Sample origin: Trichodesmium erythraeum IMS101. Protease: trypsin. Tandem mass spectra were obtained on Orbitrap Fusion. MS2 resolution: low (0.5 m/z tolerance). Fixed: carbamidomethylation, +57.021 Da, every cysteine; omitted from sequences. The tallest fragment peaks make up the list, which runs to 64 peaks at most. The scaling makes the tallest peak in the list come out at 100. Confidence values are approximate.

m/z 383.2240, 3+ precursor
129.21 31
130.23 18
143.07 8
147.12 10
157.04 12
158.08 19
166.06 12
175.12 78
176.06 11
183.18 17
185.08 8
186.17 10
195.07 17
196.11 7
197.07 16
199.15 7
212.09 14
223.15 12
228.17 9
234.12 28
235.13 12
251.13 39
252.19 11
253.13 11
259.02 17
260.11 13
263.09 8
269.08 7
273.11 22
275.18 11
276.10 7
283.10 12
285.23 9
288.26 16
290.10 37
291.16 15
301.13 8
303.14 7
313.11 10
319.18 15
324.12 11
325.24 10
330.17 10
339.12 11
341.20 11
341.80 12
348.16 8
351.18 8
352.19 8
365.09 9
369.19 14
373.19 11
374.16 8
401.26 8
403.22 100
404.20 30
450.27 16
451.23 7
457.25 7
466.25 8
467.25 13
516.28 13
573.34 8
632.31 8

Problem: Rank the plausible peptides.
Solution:
- IHPLNGLIDR (confidence 99%)

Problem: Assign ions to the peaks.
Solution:
175.12 y1
290.10 y2
403.22 y3
516.28 y4
573.34 y5
251.13 b2
348.16 b3
288.26 b5^2
632.31 b6
373.19 b7^2
157.04 y1-18
158.08 y1-17
273.11 y2-17
330.17 b3-18
223.15 a2
404.20 y3+i

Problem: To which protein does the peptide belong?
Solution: Phenylalanine--tRNA ligase alpha subunit (pheS, Q10YV2), residues 112 to 121.

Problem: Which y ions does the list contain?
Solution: y1, y2, y3, y4 and y5.